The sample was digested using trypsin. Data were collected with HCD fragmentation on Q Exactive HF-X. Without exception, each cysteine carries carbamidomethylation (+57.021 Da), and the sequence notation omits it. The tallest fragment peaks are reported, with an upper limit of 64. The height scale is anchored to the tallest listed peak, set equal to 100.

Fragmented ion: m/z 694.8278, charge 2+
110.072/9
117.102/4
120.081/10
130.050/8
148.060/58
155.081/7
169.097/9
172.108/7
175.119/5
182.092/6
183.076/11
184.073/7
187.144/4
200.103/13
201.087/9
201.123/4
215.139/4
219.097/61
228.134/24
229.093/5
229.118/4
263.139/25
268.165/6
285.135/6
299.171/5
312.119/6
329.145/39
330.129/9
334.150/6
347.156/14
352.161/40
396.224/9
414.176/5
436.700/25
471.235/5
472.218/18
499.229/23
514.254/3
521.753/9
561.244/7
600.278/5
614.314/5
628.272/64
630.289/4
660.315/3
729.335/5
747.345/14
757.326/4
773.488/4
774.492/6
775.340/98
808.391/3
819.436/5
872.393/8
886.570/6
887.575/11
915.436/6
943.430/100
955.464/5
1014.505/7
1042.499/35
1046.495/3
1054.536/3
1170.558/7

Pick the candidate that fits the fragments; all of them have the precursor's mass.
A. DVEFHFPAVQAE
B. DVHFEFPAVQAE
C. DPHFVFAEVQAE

B, that is, DVHFEFPAVQAE.

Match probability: 99%
Peak identities: 110.072 [imm H], 120.081 [imm F], 130.050 [y1-H2O], 148.060 [y1], 169.097 [int. PA], 172.108 [int. QA-CO], 200.103 [int. QA], 201.087 [y2-H2O], 219.097 [y2], 228.134 [int. VQ], 268.165 [int. PAV], 285.135 [int. HF], 299.171 [int. AVQ], 329.145 [y3-H2O], 330.129 [y3-NH3], 334.150 [b3-H2O], 347.156 [y3], 352.161 [b3], 396.224 [int. PAVQ], 414.176 [int. HFE], 436.700 [b7 2+], 471.235 [a4], 472.218 [b8 2+], 499.229 [b4], 521.753 [b9 2+], 561.244 [int. HFEF], 600.278 [a5], 614.314 [y6], 628.272 [b5], 747.345 [a6], 757.326 [b6-H2O], 775.340 [b6], 872.393 [b7], 915.436 [a8], 943.430 [b8], 1014.505 [a9], 1042.499 [b9], 1170.558 [b10]